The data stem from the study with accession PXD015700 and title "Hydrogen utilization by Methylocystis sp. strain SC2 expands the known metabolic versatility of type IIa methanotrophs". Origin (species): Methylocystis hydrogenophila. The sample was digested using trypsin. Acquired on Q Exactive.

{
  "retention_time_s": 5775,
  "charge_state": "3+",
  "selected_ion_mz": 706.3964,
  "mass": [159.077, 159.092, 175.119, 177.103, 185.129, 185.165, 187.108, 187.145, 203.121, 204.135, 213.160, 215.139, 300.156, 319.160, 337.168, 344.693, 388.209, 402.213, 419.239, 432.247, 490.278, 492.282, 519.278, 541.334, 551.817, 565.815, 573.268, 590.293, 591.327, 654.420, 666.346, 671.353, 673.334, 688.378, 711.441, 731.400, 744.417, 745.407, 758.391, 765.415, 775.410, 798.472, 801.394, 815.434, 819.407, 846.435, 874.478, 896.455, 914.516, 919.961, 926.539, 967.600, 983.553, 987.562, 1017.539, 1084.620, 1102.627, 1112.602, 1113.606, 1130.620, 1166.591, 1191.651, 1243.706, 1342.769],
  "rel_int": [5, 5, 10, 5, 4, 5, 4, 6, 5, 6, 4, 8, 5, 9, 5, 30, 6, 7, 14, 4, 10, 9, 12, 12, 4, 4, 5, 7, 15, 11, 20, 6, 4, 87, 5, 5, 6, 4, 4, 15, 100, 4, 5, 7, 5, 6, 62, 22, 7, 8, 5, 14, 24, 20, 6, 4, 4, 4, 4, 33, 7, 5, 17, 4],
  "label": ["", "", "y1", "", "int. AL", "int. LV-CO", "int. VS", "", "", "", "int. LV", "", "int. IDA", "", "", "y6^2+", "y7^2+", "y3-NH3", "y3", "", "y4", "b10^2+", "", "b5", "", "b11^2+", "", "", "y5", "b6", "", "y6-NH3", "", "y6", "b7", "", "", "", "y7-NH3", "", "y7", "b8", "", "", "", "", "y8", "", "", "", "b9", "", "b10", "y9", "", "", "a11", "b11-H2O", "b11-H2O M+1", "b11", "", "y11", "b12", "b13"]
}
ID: KIDALLGSQGFLVSPTAPFR (99%)
Mods: none; Formula: C98H157N25O27; Calculated monoisotopic mass: 2116.1681 Da; Precursor error: -0.3 ppm; Matched intensity: 70%; Protein: Amidase (EHO51_08885, A0A3G8M5H2); Location: 299-318; Order taken from the database: K1-L5, P18-F19